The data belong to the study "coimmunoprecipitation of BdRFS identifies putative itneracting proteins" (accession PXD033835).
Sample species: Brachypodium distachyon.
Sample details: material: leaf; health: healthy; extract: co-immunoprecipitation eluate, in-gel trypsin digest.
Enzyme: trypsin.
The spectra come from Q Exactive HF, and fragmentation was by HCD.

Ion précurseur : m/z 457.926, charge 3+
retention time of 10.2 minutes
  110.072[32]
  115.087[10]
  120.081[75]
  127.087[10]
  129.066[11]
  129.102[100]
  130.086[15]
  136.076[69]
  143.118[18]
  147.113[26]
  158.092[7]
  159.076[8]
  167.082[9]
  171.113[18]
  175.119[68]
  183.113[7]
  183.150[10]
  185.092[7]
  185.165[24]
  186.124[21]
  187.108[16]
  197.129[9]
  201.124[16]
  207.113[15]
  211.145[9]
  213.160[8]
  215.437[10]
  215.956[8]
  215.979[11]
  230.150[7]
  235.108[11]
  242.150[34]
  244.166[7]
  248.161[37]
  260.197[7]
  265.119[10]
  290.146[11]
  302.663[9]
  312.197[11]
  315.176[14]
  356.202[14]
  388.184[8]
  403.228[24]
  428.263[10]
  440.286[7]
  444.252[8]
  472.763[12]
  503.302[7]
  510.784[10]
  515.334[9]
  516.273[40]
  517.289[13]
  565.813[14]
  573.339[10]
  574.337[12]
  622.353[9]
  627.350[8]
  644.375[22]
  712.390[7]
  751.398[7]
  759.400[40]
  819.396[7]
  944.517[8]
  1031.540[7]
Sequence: AGLVSGKDQIIDR (0.99)
Modifications: none; Theoretical neutral mass: 1370.7518 Da; Share of listed intensity explained: 30%; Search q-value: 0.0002
Peak annotations: 129.066 [b(2)], 158.092 [y(1)-NH3], 175.119 [y(1)], 242.150 [b(3)], 290.146 [y(2)], 388.184 [internal-SGKD], 403.228 [y(3)], 444.252 [y(7)^2], 472.763 [y(8)^2], 516.273 [y(9)^2], 565.813 [y(10)^2], 622.353 [y(11)^2], 627.350 [y(5)-NH3], 644.375 [y(5)], 759.400 [y(6)], 944.517 [y(8)], 1031.540 [y(9)]